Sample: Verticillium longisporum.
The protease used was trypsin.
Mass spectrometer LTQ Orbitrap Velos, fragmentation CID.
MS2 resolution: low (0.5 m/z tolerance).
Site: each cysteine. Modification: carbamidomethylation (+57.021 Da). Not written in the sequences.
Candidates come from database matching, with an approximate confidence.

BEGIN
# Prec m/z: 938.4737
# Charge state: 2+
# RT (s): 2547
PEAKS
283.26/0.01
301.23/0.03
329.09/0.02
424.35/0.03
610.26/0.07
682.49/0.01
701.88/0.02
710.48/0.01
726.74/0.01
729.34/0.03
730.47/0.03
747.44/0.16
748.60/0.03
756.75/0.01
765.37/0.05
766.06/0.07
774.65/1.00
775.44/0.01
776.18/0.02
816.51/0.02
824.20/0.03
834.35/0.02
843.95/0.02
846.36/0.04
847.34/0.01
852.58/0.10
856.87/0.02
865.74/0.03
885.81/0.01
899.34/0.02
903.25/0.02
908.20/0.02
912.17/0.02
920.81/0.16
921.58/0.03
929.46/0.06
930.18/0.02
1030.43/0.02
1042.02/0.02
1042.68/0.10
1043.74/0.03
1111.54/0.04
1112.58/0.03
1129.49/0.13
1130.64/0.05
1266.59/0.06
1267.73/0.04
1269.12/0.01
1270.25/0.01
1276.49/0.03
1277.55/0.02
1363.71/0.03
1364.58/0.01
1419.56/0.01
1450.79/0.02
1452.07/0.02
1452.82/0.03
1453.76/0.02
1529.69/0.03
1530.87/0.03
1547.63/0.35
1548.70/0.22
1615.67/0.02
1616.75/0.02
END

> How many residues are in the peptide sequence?
17 residues.

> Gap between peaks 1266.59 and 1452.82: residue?
The spacing comes out at 186.23. That corresponds to tryptophan (W), residue mass 186.08.

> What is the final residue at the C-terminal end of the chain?
Lysine, K.

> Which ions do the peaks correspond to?
ion	m/z
a4+	301.23
y3+	424.35
y4+	610.26
y5+ or b8+	747.44
y13-H2O++	765.37
y13++	774.65
b9-H2O+	816.51
y14++	824.20
b9+	834.35
y6+	846.36
y6+ iso1	847.34
y15++	852.58
precursor-H2O++	929.46
b11+	1030.43
y8+	1042.68
y8+ iso1	1043.74
y9+ or b12+	1129.49
b13+	1266.59
b13+ iso1	1267.73
y10+	1276.49
y10+ iso1	1277.55
y11+	1363.71
y11+ iso1	1364.58
b14+	1452.82
b14+ iso1	1453.76
y13-H2O+	1529.69
y13+	1547.63
y13+ iso1	1548.70

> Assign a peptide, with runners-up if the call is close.
ATGVPSSFSPVVHWYNK - 0.99

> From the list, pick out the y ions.
y3, y4, y6, y8, y10, y11, y13, y14 and y15.

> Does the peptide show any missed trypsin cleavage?
No missed sites.

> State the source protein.
rhamnogalacturonan endolyase (BN1708_000852, A0A0G4M7R6), residues 946 to 962 (other genes whose proteins hold it: 3).

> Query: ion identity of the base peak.
At m/z 774.65: y13++, corresponding to the last 13 residues (PSSFSPVVHWYNK), charge 2+.